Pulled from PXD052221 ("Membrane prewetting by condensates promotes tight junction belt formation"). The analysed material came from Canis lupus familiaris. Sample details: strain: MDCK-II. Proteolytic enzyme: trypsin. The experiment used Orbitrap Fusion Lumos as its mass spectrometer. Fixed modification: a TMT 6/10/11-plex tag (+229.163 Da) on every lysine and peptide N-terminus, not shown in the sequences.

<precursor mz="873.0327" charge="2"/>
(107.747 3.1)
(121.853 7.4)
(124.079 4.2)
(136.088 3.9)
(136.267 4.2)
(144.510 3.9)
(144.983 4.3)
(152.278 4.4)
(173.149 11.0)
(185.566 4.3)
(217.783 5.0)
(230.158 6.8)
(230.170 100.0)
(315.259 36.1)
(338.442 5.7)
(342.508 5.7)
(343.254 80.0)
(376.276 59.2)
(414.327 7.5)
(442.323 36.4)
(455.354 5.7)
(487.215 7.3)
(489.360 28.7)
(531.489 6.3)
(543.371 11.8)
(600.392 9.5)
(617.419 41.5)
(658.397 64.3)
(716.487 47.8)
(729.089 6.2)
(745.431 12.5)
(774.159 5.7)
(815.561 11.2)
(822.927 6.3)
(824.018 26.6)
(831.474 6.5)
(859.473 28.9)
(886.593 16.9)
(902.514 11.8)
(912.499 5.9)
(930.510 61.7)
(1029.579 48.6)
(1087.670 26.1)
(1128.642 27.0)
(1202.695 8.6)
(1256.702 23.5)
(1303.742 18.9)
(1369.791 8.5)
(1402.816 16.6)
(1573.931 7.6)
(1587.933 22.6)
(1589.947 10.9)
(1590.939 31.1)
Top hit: LVTDSNAVVQLK - 0.99
Formula: C72[13C]8H139N17[15N]2O23; Calculated mass: 1744.0500 Da; Precursor mass error: +0.5 ppm; Matched intensity: 80%; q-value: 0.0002
Fragment assignments:
| m/z | ion |
|---|---|
| 230.170 | cleaved tag |
| 343.254 | b1 |
| 658.397 | b4 |
| 930.510 | b7 |
| 376.276 | y1 |
| 1029.579 | b8 |
| 716.487 | y4 |
| 617.419 | y3 |
| 442.323 | b2 |
| 315.259 | a1 |
| 859.473 | b6 |
| 489.360 | y2 |
| 1128.642 | b9 |
| 1087.670 | y8 |
| 1256.702 | b10 |
| 1303.742 | y10 |
| 886.593 | y6 |
| 1402.816 | y11 |
| 745.431 | b5 |
| 902.514 | a7 |
| 543.371 | b3 |
| 815.561 | y5 |
| 600.392 | y3-17 |
| 1202.695 | y9 |
| 1369.791 | b11 |
| 414.327 | a2 |
| 831.474 | a6 |
| 912.499 | b7-18 |